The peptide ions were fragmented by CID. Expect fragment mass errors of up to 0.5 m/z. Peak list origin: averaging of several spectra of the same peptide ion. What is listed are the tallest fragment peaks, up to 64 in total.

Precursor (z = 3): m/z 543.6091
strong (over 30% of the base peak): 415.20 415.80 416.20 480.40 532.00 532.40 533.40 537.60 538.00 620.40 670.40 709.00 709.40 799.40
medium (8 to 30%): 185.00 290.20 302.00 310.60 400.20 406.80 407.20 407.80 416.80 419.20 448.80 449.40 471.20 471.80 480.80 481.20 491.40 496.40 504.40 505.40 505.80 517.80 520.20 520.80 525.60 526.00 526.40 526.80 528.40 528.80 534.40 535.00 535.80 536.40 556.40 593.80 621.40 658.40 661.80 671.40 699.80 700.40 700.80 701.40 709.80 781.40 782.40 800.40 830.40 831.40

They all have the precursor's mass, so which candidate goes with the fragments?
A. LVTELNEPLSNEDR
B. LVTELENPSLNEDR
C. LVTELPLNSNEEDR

Answer: A (LVTELNEPLSNEDR).

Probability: 0.99
Identified fragments: 290.20 = y2, 419.20 = y3, 620.40 = y5, 830.40 = y7, 415.80 = y7 2+, 480.40 = y8 2+, 593.80 = y10 2+, 658.40 = y11 2+, 709.00 = y12 2+, 556.40 = b5, 799.40 = b7, 400.20 = b7 2+, 448.80 = b8 2+, 505.40 = b9 2+, 781.40 = b7-H2O, 528.40 = a5 or y9-H2O 2+, 670.40 = b6 or b12 2+, 621.40 = y5 13C, 800.40 = b7 13C, 831.40 = y7 13C